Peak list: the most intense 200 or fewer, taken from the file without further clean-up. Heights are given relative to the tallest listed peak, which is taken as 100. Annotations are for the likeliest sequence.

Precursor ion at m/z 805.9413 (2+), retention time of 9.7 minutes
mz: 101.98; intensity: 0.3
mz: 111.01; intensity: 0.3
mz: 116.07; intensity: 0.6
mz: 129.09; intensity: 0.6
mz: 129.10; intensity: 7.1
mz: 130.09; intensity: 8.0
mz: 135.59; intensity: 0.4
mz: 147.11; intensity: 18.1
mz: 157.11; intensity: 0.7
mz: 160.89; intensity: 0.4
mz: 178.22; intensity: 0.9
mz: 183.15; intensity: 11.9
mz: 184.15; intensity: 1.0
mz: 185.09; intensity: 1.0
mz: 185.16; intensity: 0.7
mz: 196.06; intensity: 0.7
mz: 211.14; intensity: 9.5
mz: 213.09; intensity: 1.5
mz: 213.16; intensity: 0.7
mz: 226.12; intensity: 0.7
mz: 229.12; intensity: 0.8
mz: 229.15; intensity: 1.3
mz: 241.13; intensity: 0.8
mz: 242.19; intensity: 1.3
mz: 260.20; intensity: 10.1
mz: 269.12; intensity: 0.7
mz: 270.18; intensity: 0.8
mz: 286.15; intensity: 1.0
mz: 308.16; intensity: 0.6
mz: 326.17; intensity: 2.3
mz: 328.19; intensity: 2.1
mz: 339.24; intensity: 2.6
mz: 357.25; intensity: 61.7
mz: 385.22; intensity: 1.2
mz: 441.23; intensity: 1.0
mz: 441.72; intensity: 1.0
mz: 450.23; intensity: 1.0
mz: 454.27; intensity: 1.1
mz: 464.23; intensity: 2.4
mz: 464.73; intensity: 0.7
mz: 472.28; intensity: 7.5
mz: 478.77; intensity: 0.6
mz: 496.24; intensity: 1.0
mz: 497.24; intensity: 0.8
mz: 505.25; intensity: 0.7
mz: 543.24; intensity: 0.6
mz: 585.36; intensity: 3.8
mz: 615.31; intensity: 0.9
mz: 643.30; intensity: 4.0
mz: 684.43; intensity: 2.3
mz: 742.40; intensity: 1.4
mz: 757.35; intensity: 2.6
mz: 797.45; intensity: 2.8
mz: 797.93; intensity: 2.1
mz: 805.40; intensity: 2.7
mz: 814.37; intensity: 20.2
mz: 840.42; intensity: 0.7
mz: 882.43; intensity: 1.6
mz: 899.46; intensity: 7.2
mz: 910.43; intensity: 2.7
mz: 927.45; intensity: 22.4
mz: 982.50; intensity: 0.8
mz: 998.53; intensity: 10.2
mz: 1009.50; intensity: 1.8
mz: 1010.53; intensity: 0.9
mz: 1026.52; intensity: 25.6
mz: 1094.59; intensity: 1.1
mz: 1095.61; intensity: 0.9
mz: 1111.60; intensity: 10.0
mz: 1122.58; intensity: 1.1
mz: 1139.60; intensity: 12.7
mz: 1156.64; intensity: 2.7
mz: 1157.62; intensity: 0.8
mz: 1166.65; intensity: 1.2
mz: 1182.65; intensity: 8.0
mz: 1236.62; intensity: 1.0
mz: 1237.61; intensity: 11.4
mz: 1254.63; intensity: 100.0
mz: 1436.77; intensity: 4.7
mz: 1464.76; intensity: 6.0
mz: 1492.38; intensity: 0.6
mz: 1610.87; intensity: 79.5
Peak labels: {"129.10": "y1-H2O", "130.09": "y1-NH3", "147.11": "y1", "183.15": "PL-CO internal", "184.15": "PL-CO internal isotope", "185.09": "DP-CO internal", "185.16": "IV-CO internal", "211.14": "PL internal", "213.09": "DP internal", "213.16": "IV internal", "229.12": "EV internal", "242.19": "y2-H2O", "260.20": "y2", "269.12": "b2-NH3", "270.18": "GIV internal", "286.15": "b2", "326.17": "LDP internal", "328.19": "VLD internal", "339.24": "y3-H2O", "357.25": "y3", "385.22": "b3", "454.27": "y4-H2O", "464.23": "b8++", "472.28": "y4", "497.24": "b4-NH3", "505.25": "b9-NH3++", "585.36": "y5", "615.31": "a5", "643.30": "b5", "684.43": "y6", "757.35": "b6", "814.37": "b7", "899.46": "a8", "910.43": "b8-NH3", "927.45": "b8", "998.53": "a9", "1009.50": "b9-NH3", "1026.52": "b9", "1111.60": "a10", "1122.58": "b10-NH3", "1139.60": "b10", "1236.62": "b11-H2O", "1237.61": "b11-NH3", "1254.63": "b11", "1436.77": "y13-H2O", "1464.76": "b13", "1610.87": "parent"}
Best candidate: REVEENGIVLDPLK
Conf.: 0.99
Could also be: nothing close
Modified residues: none; Calculated monoisotopic mass: 1609.8675 Da; Precursor mass error: +0.3 ppm; Matched intensity: 92%; Cleavages seen: 11 of 13; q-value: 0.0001; Precursor neutral mass: 1609.868 Da

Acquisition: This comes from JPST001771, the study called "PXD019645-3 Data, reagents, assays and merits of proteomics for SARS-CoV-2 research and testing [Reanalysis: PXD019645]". Experimental condition: material: cells. Peptides were generated by digestion with trypsin. The instrument in this experiment was Orbitrap Fusion Lumos.